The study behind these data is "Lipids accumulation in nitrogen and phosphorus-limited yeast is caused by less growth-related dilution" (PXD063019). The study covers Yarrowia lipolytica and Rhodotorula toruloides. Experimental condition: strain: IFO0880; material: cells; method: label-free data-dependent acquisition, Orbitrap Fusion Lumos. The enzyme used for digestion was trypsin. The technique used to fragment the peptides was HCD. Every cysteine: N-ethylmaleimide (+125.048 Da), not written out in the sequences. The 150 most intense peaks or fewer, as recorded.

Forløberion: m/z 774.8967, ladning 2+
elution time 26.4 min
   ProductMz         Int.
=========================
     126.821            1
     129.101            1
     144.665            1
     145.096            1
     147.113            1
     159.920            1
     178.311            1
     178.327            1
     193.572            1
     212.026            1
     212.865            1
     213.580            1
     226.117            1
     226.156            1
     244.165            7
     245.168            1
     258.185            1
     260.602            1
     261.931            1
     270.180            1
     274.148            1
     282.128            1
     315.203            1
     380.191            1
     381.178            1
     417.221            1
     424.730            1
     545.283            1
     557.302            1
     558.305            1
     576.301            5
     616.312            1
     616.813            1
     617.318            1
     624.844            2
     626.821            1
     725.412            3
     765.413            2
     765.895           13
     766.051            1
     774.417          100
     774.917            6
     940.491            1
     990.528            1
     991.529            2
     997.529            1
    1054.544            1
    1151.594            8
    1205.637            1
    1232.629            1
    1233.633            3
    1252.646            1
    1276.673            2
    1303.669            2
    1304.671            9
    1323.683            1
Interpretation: QPATPGGPVQAGAGGGAR
How sure: 0.99
Also possible: -
Elemental formula: C64H105N23O22
Calculated mass: 1547.7805 Da
Error: -1.0 ppm
Matched intensity: 19%
Cleavages seen: 9 of 17
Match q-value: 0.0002
Species: Rhodotorula toruloides
Neutral mass: 1547.779 Da
Peak labels: 226.117 [b2], 380.191 [b4-H2O], 381.178 [b4-NH3], 417.221 [y5], 545.283 [y7], 576.301 [y14(2+)], 616.312 [y8], 626.821 [y15(2+)], 765.895 [parent-H2O(2+)], 940.491 [y11], 997.529 [y12], 1054.544 [y13], 1151.594 [y14], 1252.646 [y15], 1323.683 [y16]
Probably mixed in: LGETRPPPPASEAPK, 2+, precursor 773.91. Ions: 147.113 [y1], 244.165 [y2], 315.203 [y3], 557.302 [b5], 990.528 [y10], 1232.629 [b12], 1303.669 [b13]